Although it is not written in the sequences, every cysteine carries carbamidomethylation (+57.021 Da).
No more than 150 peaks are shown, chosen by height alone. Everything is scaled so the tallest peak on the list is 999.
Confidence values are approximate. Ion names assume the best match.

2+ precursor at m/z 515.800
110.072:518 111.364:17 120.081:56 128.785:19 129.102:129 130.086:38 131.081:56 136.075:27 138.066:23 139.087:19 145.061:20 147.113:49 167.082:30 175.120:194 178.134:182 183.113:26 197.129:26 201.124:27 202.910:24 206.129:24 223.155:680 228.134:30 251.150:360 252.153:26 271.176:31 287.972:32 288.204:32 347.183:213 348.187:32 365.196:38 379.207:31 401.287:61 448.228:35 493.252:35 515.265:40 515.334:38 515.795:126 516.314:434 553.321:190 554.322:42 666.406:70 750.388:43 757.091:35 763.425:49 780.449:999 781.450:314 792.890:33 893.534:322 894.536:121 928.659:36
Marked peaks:
175.120,y1+ +R
288.204,y2+ +L
553.321,y4+ +HQ
666.406,y5+ +I
780.449,y6+ +N
893.534,y7+ +I
251.150,b2+ +HI
365.196,b3+ +N
271.176,y2-NH3+
763.425,y6-NH3+
347.183,b3-H2O+
223.155,a2+
228.134,IN internal
379.207,IHQ internal
493.252,NIHQ internal
110.072,Imm-H
252.153,b2+ 13C
348.187,b3-H2O+ 13C
554.322,y4+ 13C
781.450,y6+ 13C
894.536,y7+ 13C
Best candidate: HINIHQLR
Certainty: 99%
Other candidates: -
Modifications: none
Elemental formula: C45H75N17O11
Matched intensity: 72%
From protein: Hematopoietic lineage cell-specific protein (HCLS1, P14317)
Species: Homo sapiens
Observed mass: 1029.585 Da
Order not fixed by the main ion series: H5-Q6

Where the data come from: The sample analysed here came from Homo sapiens. Fragmentation was carried out by HCD.